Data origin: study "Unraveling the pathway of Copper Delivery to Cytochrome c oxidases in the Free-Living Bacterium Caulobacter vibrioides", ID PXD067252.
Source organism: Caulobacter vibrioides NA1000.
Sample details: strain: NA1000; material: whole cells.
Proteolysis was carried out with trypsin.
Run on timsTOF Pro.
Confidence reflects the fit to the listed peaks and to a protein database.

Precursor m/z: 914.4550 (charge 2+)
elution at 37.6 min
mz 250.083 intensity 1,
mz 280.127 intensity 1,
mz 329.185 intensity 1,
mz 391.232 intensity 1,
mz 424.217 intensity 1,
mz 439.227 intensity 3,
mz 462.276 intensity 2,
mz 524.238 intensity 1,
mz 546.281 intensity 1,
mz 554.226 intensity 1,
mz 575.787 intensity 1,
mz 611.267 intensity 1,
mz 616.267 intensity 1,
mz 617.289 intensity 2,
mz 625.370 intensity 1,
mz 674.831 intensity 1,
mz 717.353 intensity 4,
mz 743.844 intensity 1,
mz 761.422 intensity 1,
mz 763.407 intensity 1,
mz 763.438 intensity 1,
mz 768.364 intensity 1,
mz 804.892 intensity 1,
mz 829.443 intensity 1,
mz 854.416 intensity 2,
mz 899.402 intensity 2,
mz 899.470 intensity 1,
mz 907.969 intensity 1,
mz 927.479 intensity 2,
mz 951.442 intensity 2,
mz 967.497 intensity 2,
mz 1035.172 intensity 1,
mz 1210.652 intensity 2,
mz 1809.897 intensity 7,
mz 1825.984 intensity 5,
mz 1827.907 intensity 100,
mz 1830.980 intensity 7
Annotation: y3 +LMK (391.232), y4 +A (462.276), y7 +EGI (761.422), b5 (524.238), b6 +S (611.267), b13-H2O^2 (674.831)
Match: SIEHGSLIDDEGIALMK, 90%
Modifications: none; Chemical formula: C78H130N20O28S; Error: -7.1 ppm; Backbone bonds with an ion: 5 of 16; From protein: Metallo-dependent hydrolase (CCNA_03225, A0A0H3CCS1); Residues the ladder does not order: S1-G5, L7-D10, E11-I13, L15-K17